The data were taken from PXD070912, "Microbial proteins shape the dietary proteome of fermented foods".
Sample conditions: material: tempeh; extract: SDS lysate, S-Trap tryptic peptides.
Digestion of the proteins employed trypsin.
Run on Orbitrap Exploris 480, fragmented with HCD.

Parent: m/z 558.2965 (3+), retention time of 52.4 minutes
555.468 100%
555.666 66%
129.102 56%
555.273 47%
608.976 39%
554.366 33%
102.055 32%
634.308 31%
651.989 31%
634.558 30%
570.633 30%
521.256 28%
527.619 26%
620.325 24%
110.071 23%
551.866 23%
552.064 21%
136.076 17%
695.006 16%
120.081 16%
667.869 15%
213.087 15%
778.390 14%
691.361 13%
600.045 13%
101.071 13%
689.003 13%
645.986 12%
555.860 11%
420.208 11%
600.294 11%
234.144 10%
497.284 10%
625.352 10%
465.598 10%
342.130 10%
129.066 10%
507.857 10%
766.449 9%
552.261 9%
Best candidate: KQLALPDESAVTGESK, probability 0.99
Modifications: none | Formula: C71H121N19O27 | Calculated monoisotopic mass: 1671.8679 Da | Precursor mass error: -0.2 ppm | Explained intensity: 28% | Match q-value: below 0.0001 | Precursor neutral mass: 1671.868 Da | Order taken from the database: K1-L5, P6-D7, G13-E14, S15-K16
Matched peaks: {"234.144": "y2", "420.208": "y4", "521.256": "y5", "620.325": "y6", "691.361": "y7", "778.390": "y8", "554.366": "b5", "766.449": "b7", "129.102": "y1-H2O", "120.081": "b2-H2O++", "101.071": "imm. Q", "102.055": "imm. E"}